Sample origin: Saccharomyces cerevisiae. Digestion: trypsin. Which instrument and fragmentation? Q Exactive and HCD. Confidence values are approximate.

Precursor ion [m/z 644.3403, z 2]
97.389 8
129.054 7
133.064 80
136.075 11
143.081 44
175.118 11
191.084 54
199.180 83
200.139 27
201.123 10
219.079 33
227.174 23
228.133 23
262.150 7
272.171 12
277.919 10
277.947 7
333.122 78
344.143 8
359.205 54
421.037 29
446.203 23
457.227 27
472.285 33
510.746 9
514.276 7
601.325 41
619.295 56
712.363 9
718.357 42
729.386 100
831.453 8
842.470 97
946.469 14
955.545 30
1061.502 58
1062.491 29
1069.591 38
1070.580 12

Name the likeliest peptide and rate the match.
1. SMNLLQELSPR - firm

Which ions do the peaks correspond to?
175.118 y1+
191.084 a2+
199.180 int LL-CO
200.139 int NL-CO
201.123 int LS
219.079 b2+
227.174 int LL
228.133 int NL
272.171 y2+
333.122 b3+
359.205 y3+
446.203 b4+
472.285 y4+
601.325 y5+
712.363 y6-NH3+
729.386 y6+
842.470 y7+
955.545 y8+
1069.591 y9+